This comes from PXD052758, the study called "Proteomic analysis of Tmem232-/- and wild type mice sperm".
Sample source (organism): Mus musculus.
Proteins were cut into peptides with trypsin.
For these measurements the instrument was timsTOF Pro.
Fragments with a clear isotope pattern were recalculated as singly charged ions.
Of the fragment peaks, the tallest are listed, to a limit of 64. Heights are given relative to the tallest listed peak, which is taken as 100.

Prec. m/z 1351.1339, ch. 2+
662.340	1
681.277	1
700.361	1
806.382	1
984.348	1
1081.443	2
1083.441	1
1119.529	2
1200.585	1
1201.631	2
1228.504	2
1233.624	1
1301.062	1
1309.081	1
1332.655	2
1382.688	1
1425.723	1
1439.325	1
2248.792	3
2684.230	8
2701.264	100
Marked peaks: 806.382 = y7, 1081.443 = y9, 1119.529 = b10, 1228.504 = y10, 2701.264 = prec
Rank 1: LQTGFTENEVLQIFC[+57.0215]DTC[+57.0215]EAVAR
Assignment confidence: 0.60
Alternatives: another sequence or form 0.40
Precursor neutral mass: 2700.253 Da